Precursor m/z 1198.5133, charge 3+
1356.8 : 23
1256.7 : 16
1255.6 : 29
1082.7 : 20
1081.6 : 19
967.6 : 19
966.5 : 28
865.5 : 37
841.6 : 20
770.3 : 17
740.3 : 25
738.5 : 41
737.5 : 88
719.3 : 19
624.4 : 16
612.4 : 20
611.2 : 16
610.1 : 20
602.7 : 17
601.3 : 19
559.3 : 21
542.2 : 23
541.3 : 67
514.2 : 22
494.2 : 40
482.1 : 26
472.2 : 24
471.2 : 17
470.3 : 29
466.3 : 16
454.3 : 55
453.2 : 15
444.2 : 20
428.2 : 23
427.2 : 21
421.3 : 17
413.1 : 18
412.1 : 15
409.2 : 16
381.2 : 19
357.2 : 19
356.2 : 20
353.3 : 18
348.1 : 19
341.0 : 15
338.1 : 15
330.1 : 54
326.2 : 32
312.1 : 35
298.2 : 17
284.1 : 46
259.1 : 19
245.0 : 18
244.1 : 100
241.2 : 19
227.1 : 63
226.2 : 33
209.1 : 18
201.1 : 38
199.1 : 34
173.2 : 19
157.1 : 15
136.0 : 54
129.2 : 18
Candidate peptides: no peptide assigned
Measured neutral mass: 3592.518 Da

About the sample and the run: Sample source (organism): Mus musculus. Instrument = Orbitrap Fusion Lumos. Fragments were measured at unit resolution, so match them within 0.5 m/z.